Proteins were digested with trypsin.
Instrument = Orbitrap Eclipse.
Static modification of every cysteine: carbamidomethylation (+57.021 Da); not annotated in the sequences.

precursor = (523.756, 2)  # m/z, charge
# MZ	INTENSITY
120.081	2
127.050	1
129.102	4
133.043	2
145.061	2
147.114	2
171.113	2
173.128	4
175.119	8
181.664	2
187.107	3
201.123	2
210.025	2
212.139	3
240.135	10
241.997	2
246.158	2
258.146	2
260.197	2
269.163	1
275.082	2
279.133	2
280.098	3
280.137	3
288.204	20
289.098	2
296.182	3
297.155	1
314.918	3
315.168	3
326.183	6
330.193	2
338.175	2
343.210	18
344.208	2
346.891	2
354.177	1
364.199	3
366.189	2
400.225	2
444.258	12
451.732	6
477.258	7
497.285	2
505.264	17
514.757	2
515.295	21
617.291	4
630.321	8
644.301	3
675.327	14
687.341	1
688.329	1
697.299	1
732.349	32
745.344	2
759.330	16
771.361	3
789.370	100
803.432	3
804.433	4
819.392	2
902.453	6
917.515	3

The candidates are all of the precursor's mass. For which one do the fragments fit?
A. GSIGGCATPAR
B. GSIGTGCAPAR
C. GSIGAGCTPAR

A, namely GSIGGCATPAR. In terms of matched b and y ions, the counts are 13 for A, 10 for B and 11 for C.

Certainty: firm
Matched peaks: 127.050 b2-H2O+; 133.043 imm. C(cam); 145.061 b2+; 171.113 int IG; 173.128 int SI-CO; 175.119 y1+; 201.123 int SI; 240.135 b3-H2O+; 246.158 y2+; 258.146 b3+; 275.082 int GGC; 289.098 int GCA; 297.155 b4-H2O+; 315.168 b4+; 326.183 y3-NH3+; 343.210 y3+; 354.177 b5-H2O+; 444.258 y4+; 451.732 y9++; 497.285 y5-H2O+; 514.757 precursor-H2O++; 515.295 y5+; 675.327 y6+; 732.349 y7+; 771.361 y8-H2O+; 789.370 y8+; 902.453 y9+